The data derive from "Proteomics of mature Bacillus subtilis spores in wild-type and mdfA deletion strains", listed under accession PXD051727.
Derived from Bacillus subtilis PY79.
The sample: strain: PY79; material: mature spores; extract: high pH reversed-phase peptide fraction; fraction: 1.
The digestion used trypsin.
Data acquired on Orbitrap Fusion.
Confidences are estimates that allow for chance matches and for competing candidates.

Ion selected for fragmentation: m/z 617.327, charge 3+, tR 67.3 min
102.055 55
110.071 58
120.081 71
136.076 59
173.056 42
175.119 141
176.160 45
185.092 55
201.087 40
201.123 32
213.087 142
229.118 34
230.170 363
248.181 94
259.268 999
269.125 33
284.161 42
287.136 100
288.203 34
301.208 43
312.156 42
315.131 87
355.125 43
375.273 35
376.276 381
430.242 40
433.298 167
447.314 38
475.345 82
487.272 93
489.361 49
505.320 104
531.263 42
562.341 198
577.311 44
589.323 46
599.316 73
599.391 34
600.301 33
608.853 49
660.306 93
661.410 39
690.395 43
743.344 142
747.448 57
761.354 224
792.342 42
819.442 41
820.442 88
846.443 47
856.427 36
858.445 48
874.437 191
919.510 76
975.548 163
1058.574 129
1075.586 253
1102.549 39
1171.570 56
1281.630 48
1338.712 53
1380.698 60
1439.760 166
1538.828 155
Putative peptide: [TMT6plex]-DGEETLLDSVEGK[TMT6plex] (fairly high, 90%)
Chemical formula: C73[13C]8H134N16[15N]2O30
Monoisotopic mass: 1848.9722 Da
Matched intensity: 32%
Backbone bonds with an ion: 9 of 12
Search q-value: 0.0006
Protein's organism: Bacillus subtilis
Observed mass: 1848.959 Da
Fragment annotation:
102.055: Imm-E
230.170: intact tag
376.276: y1
433.298: y2
531.263: b3
562.341: y3
660.306: b4
661.410: y4
743.344: b5-H2O
761.354: b5
846.443: y6-NH3
856.427: b6-H2O
874.437: b6
1102.549: b8
1171.570: b9-H2O